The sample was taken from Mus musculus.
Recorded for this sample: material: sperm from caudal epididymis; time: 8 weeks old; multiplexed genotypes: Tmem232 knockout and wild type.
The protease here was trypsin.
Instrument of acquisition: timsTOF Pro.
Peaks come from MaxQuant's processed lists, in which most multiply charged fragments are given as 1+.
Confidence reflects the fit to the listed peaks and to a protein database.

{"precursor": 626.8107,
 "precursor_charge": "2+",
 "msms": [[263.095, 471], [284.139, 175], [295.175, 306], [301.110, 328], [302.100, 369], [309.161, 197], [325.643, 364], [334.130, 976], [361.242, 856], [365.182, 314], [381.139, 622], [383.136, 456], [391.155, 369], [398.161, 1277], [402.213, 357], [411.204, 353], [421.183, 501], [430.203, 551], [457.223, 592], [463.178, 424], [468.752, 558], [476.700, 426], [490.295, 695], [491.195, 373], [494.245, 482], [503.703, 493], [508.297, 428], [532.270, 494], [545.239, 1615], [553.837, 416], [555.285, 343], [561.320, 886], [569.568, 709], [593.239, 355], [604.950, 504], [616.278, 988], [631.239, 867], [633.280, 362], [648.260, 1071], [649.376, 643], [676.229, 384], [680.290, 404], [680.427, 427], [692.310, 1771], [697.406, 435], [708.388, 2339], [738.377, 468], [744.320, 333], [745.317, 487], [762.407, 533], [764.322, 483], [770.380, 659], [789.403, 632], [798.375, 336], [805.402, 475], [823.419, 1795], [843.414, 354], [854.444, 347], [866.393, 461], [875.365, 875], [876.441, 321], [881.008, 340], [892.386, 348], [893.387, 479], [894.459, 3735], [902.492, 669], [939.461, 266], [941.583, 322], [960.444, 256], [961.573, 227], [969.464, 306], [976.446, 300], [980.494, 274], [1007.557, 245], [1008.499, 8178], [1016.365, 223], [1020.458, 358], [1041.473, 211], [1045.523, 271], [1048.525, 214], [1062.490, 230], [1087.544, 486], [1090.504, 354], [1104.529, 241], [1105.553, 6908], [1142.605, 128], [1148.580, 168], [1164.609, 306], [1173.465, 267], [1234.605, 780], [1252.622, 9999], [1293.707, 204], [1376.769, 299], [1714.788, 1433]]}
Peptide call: FPNADFAEITK
P(correct): 99%
Formula: C58H85N13O18
Precursor mass error: -5.3 ppm
Explained intensity: 56%
Bond coverage: 8 of 10
Protein match: Albumin (Alb, P07724)
Taxon: Mus musculus
Measured neutral mass: 1251.607 Da
Fragment ions: [(361.242, "y3"), (402.213, "a4"), (430.203, "b4"), (490.295, "y4"), (545.239, "b5"), (561.320, "y5"), (692.310, "b6"), (708.388, "y6"), (745.317, "b7-H2O"), (805.402, "y7-H2O"), (823.419, "y7"), (875.365, "b8-NH3"), (876.441, "y8-H2O"), (892.386, "b8"), (894.459, "y8"), (1008.499, "y9"), (1087.544, "y10-H2O"), (1105.553, "y10"), (1252.622, "prec")]